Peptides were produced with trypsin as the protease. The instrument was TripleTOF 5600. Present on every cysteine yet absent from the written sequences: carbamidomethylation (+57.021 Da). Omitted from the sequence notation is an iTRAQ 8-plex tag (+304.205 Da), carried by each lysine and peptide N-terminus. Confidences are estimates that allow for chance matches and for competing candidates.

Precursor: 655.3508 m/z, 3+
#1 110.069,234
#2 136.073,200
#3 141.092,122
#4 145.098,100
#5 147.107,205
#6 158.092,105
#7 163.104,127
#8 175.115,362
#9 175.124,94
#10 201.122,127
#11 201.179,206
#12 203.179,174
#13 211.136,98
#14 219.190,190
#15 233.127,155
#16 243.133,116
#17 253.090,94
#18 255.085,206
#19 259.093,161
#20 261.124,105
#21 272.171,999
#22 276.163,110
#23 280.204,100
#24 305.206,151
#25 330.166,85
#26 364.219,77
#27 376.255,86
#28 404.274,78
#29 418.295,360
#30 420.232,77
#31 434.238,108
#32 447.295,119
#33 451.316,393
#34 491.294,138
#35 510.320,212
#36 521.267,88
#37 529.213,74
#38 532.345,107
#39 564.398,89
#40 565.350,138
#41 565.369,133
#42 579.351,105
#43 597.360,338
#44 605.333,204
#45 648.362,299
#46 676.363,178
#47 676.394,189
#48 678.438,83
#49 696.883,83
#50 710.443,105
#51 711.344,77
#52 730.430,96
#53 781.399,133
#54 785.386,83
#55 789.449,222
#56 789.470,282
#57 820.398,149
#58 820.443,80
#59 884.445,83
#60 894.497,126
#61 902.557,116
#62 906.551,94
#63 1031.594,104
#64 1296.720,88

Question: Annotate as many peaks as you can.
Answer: y2 at 272.171; y7 at 820.398; b1 at 491.294; b3 at 605.333; b4 at 676.363; b5 at 789.449; b6 at 902.557; b7 at 1031.594; y1-NH3 at 158.092; internal ELS at 330.166

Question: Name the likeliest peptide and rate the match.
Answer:
#1 WGGALIELSAFQDPR: 0.99

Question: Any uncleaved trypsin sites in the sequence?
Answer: No site was missed.